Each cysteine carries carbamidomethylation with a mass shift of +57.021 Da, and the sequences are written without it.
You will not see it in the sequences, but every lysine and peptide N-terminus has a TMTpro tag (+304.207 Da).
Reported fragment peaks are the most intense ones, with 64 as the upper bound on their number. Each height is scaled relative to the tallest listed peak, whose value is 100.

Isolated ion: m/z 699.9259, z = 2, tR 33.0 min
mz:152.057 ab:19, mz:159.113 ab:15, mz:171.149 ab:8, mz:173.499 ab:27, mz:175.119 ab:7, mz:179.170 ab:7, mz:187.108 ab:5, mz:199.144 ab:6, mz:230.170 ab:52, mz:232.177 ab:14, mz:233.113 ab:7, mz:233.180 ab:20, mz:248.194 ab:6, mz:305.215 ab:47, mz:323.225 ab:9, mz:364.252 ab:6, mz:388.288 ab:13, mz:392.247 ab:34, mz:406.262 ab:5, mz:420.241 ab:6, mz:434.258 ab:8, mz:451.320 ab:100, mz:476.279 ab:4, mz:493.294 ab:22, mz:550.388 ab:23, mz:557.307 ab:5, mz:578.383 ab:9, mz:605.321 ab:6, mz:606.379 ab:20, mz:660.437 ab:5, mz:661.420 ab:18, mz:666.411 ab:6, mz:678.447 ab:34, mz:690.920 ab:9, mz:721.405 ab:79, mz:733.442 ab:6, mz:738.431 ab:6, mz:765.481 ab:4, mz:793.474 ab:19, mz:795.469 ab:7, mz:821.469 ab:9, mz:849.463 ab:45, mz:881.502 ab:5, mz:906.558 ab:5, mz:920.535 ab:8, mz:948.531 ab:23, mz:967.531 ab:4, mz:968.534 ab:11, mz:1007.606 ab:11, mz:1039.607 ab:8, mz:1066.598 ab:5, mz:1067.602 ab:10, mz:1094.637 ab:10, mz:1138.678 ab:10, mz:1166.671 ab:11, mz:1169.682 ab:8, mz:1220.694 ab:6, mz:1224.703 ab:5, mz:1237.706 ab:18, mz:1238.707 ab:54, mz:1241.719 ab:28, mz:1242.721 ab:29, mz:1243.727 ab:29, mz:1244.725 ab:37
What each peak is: 451.320: y1, 721.405: b4, 305.215: tag ion, 849.463: b5, 678.447: y3, 392.247: b1, 948.531: b6, 550.388: y2, 493.294: b2, 606.379: b3, 793.474: y4, 661.420: y3-NH3, 1007.606: y6, 578.383: a3, 690.920: precursor-H2O²⁺, 821.469: a5, 920.535: a6, 364.252: a1, 660.437: y3-H2O, 906.558: y5
Suggested sequence: STLDQVK - confident, 99%
Modifications: only the fixed ones
Chemical formula: C49[13C]14H109N11[15N]4O19
Calculated mass: 1397.8375 Da
Share of listed intensity explained: 48%
Bonds covered: 6 of 6
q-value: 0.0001
Species: Rattus norvegicus

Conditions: The sample is from Rattus norvegicus. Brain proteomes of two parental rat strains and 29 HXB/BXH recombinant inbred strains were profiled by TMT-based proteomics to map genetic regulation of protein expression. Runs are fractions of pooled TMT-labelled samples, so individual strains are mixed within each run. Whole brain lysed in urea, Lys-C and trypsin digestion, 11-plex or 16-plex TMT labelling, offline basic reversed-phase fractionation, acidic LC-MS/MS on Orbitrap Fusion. Protein cleavage by trypsin. Mass spectrometer: Orbitrap Fusion. Fragmentation method: HCD.